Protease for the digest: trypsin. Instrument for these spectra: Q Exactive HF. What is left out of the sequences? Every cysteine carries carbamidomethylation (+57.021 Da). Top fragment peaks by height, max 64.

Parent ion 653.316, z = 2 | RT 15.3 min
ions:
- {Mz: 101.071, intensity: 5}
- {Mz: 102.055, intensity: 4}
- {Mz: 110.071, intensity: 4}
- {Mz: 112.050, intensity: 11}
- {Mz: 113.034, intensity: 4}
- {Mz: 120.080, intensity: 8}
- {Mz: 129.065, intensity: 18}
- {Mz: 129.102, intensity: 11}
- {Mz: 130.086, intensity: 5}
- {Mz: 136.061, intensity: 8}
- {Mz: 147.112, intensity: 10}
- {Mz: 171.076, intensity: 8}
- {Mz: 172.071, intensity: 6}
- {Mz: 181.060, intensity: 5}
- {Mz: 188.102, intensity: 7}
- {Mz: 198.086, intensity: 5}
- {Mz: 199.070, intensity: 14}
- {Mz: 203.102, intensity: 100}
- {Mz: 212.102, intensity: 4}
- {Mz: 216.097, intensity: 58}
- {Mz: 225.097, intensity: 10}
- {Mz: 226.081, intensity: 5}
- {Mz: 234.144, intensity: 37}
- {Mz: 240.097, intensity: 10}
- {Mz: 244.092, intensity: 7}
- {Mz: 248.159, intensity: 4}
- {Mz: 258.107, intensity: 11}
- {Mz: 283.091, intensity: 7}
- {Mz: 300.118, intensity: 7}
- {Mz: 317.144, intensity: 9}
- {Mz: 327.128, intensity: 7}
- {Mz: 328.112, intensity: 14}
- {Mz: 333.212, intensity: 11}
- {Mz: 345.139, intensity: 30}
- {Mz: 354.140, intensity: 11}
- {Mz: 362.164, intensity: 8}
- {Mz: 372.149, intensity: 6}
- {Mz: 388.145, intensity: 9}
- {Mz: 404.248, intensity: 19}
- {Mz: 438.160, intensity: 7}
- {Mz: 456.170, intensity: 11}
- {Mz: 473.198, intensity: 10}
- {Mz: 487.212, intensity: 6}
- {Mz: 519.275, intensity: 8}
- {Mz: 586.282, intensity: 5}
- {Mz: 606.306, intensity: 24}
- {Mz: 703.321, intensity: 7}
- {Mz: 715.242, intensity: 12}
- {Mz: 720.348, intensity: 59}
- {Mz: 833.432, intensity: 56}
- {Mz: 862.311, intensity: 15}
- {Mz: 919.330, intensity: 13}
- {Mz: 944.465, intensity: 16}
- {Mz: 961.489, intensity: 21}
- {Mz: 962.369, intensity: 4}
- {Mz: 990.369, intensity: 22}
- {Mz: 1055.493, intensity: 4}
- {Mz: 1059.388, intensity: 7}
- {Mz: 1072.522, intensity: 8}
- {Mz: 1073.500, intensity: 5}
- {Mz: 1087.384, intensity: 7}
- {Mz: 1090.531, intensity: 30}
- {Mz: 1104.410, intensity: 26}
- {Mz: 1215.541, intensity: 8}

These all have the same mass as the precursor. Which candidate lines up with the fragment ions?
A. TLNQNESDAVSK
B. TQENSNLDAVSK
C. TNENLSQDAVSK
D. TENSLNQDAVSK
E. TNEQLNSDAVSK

Candidate E. Matched b and y ions stand at 6 for A, 7 for B, 9 for C, 7 for D and 14 for E.

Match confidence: 0.99
Ions assigned: 101.07 [imm. Q]; 102.06 [imm. E]; 129.10 [y1-H2O+]; 130.09 [y1-NH3+]; 147.11 [y1+]; 188.10 [a2+]; 198.09 [b2-H2O+]; 199.07 [b2-NH3+]; 216.10 [b2+]; 226.08 [int NE-H2O]; 234.14 [y2+]; 240.10 [int EQ-H2O]; 244.09 [int NE]; 258.11 [int EQ]; 317.14 [a3+]; 327.13 [b3-H2O+]; 328.11 [b3-NH3+]; 333.21 [y3+]; 345.14 [b3+]; 354.14 [int NEQ-H2O]; 372.15 [int NEQ]; 388.15 [int NSDA]; 404.25 [y4+]; 456.17 [b4-NH3+]; 473.20 [b4+]; 519.28 [y5+]; 586.28 [b5+]; 606.31 [y6+]; 703.32 [y7-NH3+]; 720.35 [y7+]; 833.43 [y8+]; 944.47 [y9-NH3+]; 961.49 [y9+]; 1072.52 [y10-H2O+]; 1073.50 [y10-NH3+]; 1090.53 [y10+]